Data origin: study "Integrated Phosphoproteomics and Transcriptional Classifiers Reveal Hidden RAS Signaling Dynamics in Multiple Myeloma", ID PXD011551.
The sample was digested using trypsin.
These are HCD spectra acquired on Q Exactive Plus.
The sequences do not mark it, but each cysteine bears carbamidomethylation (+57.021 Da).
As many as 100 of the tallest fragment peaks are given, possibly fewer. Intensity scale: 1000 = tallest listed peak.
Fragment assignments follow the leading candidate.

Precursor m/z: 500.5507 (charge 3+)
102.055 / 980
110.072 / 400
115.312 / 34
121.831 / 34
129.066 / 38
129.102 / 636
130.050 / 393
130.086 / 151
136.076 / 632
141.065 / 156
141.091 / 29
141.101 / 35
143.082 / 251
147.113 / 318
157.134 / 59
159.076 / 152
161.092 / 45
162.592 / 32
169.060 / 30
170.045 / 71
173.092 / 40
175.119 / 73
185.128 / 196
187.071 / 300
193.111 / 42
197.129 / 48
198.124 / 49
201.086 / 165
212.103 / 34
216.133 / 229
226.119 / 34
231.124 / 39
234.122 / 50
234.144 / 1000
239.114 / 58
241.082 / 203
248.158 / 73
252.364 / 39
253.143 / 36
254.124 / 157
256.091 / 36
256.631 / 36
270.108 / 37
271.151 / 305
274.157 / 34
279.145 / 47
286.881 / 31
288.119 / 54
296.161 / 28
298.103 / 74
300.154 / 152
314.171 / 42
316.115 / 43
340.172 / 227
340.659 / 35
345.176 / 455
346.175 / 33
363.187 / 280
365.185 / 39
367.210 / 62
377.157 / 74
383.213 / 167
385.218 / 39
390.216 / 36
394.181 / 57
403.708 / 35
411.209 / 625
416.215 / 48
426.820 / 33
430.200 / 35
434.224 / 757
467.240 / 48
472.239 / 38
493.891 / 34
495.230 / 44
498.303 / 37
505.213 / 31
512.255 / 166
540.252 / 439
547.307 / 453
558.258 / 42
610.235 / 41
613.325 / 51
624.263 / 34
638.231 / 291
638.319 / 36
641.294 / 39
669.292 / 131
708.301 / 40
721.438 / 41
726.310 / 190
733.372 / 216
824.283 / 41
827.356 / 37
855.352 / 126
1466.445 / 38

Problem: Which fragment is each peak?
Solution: 102.06 imm E | 129.10 y1-H2O | 130.09 y1-NH3 | 147.11 y1 | 157.13 internal-LA-CO | 159.08 internal-EG-CO | 169.06 internal-EG-H2O | 173.09 y3-H2O^2 | 185.13 internal-LA | 187.07 internal-EG | 201.09 internal-AE | 216.13 y2-H2O | 234.14 y2 | 253.14 b2-H2O | 254.12 b2-NH3 | 270.11 internal-AES-H2O | 271.15 b2 | 274.16 y5^2 | 288.12 internal-AES | 296.16 internal-ELA-H2O | 298.10 internal-EEG-H2O | 300.15 internal-GEL | 314.17 internal-ELA | 316.12 internal-EEG | 340.17 b3-H3PO4 | 345.18 y3-H2O | 363.19 y3 | 411.21 b4-H3PO4 | 416.22 y4-H2O | 434.22 y4 | 540.25 b5-H3PO4 | 547.31 y5 | 610.24 a5 | 638.23 b5 | 669.29 b6-H3PO4 | 726.31 b7-H3PO4 | 733.37 y7 | 855.35 b8-H3PO4

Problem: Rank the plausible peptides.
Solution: NRS(+79.97)AEEGELAESK
P(correct): 0.99

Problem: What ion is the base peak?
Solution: The ion observed at m/z 234.144 is y2. It represents the last 2 residues (SK), charge 1+.

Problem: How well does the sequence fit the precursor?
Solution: The calculated value is m/z 500.5506, and the resulting error is +0.1 ppm.

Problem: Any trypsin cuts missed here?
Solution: Yes, 1: after R2.

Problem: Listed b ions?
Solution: b2 and b5.